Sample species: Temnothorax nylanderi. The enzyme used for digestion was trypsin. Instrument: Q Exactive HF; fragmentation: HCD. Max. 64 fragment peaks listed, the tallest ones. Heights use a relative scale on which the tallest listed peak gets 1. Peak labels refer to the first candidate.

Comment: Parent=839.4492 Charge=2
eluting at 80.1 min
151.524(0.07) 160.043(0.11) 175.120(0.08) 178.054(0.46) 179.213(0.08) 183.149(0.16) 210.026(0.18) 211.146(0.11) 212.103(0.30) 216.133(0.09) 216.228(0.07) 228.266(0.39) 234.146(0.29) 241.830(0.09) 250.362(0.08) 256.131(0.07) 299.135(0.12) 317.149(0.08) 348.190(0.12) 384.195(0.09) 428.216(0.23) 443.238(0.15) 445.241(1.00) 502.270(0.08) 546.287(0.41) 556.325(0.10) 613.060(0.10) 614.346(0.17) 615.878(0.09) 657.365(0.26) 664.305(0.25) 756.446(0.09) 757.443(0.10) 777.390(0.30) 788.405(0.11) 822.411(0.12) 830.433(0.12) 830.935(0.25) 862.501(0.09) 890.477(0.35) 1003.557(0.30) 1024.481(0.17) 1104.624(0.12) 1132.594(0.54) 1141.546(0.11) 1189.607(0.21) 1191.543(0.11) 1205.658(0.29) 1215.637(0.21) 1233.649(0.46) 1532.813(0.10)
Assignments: y2 +SK (234.15) | y3 +N (348.19) | y4 +P (445.24) | y5 +T (546.29) | y7 +LE (788.41) | b5 (664.31) | b6 +I (777.39) | b7 +L (890.48) | b8 +L (1003.56) | b9 +E (1132.59) | b10 +T (1233.65) | y2-H2O (216.13) | y4-NH3 (428.22) | b10-H2O (1215.64) | a10 (1205.66) | p-H2O++ (830.43) | p-NH3++ (830.94) | int(PN) (212.10) | int(PNS) (299.14)
Best hit: (cam)-SRSFEILLETPNSK (35%); else SRSFE(cam)ILLETPNSK (20%)
The site of the modification is ambiguous.